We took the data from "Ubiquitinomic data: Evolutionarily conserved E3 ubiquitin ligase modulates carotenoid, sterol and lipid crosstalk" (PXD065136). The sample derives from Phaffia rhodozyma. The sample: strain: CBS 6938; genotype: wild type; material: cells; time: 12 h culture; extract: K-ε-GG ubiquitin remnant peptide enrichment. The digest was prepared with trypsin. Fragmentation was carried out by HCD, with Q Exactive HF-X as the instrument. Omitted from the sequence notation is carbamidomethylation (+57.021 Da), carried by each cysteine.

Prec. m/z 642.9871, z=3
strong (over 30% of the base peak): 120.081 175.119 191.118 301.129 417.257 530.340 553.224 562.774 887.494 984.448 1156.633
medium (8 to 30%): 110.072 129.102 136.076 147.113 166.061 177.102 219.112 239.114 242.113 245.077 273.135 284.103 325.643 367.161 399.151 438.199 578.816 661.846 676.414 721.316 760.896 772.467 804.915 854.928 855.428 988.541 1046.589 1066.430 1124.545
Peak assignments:
175.12 y1 +R
417.26 y2 +K(+114.04)
530.34 y3 +L
772.47 y5 +EI
887.49 y6 +D
988.54 y7 +T
1156.63 y9 +PA
578.82 y9^2
854.93 y15^2
219.11 b2 +FA
191.12 a2
367.16 int PGPD
399.15 int PDAD
438.20 int PGPDA
553.22 int PGPDAD
120.08 F immonium
855.43 y15^2+i
Hits:
* FAPGPDADPATDEILK(+114.04)R (highly likely)
PTMs: a diglycine remnant of ubiquitin on K16 | Formula: C84H131N23O29 | Error: -4.6 ppm | Share of listed intensity explained: 49% | Backbone bonds with an ion: 8 of 16 | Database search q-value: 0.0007 | From protein: Eukaryotic translation initiation factor 4E (A0A0F7SI21) | Order not shown by the fragments: F1-A2, P3-D8, P9-A10, E13-I14